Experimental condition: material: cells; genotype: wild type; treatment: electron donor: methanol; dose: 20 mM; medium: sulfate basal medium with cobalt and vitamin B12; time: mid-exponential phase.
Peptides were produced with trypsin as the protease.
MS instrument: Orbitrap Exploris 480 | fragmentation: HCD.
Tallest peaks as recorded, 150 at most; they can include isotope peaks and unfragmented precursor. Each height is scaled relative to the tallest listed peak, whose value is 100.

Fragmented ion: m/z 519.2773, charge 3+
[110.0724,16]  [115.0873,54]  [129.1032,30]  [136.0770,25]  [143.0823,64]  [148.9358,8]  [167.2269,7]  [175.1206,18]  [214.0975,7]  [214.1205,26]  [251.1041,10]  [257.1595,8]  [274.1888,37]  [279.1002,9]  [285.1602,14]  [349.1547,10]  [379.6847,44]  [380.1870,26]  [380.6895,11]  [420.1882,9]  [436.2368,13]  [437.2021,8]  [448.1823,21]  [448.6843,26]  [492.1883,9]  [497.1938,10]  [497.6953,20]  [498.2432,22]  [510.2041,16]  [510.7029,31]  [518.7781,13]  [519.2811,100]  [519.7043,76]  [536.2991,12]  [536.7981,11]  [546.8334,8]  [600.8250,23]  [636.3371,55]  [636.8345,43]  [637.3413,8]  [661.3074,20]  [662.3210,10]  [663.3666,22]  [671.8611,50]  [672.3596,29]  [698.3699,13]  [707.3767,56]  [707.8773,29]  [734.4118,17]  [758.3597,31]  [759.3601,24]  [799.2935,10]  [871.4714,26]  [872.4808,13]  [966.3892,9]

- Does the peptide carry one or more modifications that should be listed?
  None.

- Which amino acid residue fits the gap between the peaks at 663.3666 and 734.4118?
  The gap comes to 71.0452. The residue that fits is alanine (A), residue mass 71.0371.

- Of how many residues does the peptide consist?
  15 residues in total.

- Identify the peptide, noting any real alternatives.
  1. AAAAAETVHAHTHLR [99%]

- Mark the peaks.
  - 110.0724: Imm-H
- 115.0873: a2
- 143.0823: b2
- 175.1206: y1
- 214.1205: b3
- 285.1602: b4
- 436.2368: y7^2
- 519.2811: parent^3
- 536.2991: y9^2
- 536.7981: y9^2 isotope
- 600.8250: y10^2
- 636.3371: y11^2
- 636.8345: y11^2 isotope
- 637.3413: y11^2 2nd isotope
- 663.3666: y5
- 671.8611: y12^2
- 672.3596: y12^2 isotope
- 698.3699: y13-18^2
- 707.3767: y13^2
- 707.8773: y13^2 isotope
- 734.4118: y6
- 871.4714: y7
- 872.4808: y7 isotope

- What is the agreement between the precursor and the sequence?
  The calculated m/z comes out at 519.2745, for an error of +5.5 ppm.

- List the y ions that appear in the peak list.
  y1, y5, y6, y7, y9, y10, y11, y12 and y13.

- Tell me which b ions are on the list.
  b2, b3 and b4.

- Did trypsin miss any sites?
  No missed cleavages.